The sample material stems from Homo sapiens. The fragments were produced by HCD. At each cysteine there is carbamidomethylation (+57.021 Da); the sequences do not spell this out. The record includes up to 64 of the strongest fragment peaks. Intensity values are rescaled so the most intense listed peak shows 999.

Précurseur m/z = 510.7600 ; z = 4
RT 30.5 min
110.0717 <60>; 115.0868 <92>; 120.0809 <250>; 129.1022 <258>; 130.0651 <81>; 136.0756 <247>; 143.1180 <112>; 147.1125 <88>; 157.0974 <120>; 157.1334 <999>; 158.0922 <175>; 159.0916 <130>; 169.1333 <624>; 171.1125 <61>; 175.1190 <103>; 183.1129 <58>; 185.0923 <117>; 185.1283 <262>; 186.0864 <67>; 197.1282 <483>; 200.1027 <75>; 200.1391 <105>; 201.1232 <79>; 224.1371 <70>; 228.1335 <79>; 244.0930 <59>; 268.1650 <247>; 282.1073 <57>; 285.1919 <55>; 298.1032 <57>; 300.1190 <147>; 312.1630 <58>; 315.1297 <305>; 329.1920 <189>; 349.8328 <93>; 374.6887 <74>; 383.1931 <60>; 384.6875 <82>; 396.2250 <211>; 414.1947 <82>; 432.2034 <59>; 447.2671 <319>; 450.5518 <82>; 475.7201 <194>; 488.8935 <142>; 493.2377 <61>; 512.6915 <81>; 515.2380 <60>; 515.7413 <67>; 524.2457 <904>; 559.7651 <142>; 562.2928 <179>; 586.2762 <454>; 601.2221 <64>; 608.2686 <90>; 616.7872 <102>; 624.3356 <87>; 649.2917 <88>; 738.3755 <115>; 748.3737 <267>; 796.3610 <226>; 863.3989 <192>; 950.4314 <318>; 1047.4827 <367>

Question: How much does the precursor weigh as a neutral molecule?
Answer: It is 2039.011 Da, since (m/z − 1.00728) × 4 gives that value.

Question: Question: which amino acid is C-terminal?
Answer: K, lysine.

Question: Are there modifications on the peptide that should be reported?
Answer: None to report.

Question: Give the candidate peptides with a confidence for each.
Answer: AIPVAQDLNAPSDWDSRGK
Confidence: 0.99

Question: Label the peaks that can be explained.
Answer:
147.11 y1
447.27 y4
224.14 y4^2
562.29 y5
748.37 y6
374.69 y6^2
863.40 y7
432.20 y7^2
950.43 y8
475.72 y8^2
1047.48 y9
524.25 y9^2
349.83 y9^3
559.77 y10^2
616.79 y11^2
185.13 b2
129.10 y1-H2O
515.24 y9-H2O^2
608.27 y11-NH3^2
157.13 a2
143.12 VA-CO internal
157.10 PS-CO internal
158.09 NA-CO internal
169.13 PV-CO internal
171.11 VA internal
185.09 PS internal
186.09 NA internal
197.13 PV internal
200.10 AQ internal
200.14 LN-CO internal
228.13 LN internal
244.09 QD internal
268.17 PVA internal
282.11 PSD-H2O internal
300.12 PSD internal
315.13 AQD internal
396.23 PVAQ internal
414.19 VAQD internal
601.22 PSDWD internal
624.34 PVAQDL internal
159.09 immonium W
515.74 y9-H2O^2 13C

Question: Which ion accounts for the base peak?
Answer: Identity of m/z 157.1334: a2 - the first 2 residues (AI), charge 1+, minus CO.

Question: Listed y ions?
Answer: y1, y4, y5, y6, y7, y8, y9, y10 and y11.

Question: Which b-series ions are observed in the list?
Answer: b2.